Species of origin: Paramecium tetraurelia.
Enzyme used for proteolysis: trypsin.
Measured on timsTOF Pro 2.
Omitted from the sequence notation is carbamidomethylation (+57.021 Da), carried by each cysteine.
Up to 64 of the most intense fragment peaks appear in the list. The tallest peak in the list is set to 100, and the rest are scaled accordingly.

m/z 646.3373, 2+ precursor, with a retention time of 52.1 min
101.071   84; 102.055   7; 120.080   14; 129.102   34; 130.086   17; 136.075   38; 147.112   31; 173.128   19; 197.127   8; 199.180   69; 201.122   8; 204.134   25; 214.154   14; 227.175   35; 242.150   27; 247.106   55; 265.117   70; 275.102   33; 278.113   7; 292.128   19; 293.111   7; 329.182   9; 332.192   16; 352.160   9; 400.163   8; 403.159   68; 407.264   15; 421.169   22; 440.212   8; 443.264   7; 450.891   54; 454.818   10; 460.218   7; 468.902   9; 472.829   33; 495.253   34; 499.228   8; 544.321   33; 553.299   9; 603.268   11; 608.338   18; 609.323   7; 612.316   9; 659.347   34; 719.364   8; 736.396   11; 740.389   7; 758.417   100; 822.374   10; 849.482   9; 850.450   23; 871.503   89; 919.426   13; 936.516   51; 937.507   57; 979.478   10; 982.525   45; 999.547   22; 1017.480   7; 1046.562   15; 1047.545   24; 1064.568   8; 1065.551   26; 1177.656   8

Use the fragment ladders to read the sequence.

Precursor record: m/z 646.3373 | charge 2+ | neutral mass 1290.660 Da.

y series from the C-terminal end, starting value H2O + H+ (19.018):
y1 147.112: +128.094 = K
y3 407.264: +260.152 = possibly F + L/I
y4 544.321: +137.057 = H
y5 659.347: +115.026 = D
y6 758.417: +99.070 = V
y7 871.503: +113.086 = L/I
y8 999.547: +128.044 = Q
Step from the last y ion to MH+: 292.12 = possibly E + Y

From the N-terminus, the b series, with one proton (1.007) as its origin:
b2 293.111: +292.104 = possibly E + Y
b3 421.169: +128.058 = Q

Sequence with mass gaps: [292.104 Da]QLVDH[260.152 Da]K. L = Leu or Ile.

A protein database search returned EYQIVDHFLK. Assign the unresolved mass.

Gap 292.104 -> EY (292.106)
Gap 260.152 -> FL (260.152)
Its calculated mass is 1290.661 Da, and the precursor gives 1290.660.

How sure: secure, 99%
Identified fragments:
101.071 → Imm-Q
102.055 → a1
120.080 → Imm-F
129.102 → y1-H2O
130.086 → y1-NH3
136.075 → Imm-Y
147.112 → y1
214.154 → int. QI-CO
242.150 → int. QI
265.117 → a2
275.102 → b2-H2O
292.128 → int. YQ
293.111 → b2
352.160 → int. VDH
403.159 → b3-H2O
407.264 → y3
421.169 → b3
499.228 → int. VDHF
544.321 → y4
659.347 → y5
758.417 → y6
871.503 → y7
982.525 → y8-NH3
999.547 → y8
Further peaks fit a co-eluting peptide: ILQSLQIYQGK, charge 2, m/z 645.88; its peaks: y2 204.134, b2 227.175, y3 332.192, y4 495.253, y5 608.338, y6 736.396, y7 849.482, y8 936.516, y9 1064.568, y10 1177.656